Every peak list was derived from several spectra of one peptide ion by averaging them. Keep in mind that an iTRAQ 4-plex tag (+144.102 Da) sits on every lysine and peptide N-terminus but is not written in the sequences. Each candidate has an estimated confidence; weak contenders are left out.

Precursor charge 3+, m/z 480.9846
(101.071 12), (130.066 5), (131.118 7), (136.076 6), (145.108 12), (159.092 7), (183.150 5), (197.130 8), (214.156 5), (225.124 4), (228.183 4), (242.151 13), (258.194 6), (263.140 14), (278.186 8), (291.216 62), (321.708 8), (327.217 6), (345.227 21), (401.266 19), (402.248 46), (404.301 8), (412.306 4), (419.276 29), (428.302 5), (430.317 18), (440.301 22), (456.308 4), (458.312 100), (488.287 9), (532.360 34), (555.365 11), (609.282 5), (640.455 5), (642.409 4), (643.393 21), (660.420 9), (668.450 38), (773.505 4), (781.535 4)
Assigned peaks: 291.22: y1 +K, 419.28: y2 +Q, 532.36: y3 +I, 660.42: y4 +Q, 773.51: y5 +L, 258.19: b1 +L, 345.23: b2 +S, 458.31: b3 +I, 555.37: b4 +P, 668.45: b5 +I, 781.54: b6 +L, 401.27: y2-H2O, 402.25: y2-NH3, 642.41: y4-H2O, 643.39: y4-NH3, 327.22: b2-H2O, 440.30: b3-H2O, 430.32: a3, 640.46: a5, 214.16: internal LQ-CO, 242.15: internal LQ, 101.07: Q immonium, 145.11: cleaved tag
Matches: {"LSIPILQIQK": 0.99}
Elemental formula: C62[13C]6H121N15[15N]2O16 | Calculated mass: 1439.9319 Da | Matched intensity: 82% | Backbone bonds with an ion: 9 of 9 | Order not shown by the fragments: none

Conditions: The sample derives from Plasmodium falciparum. MS/MS fragmentation: HCD.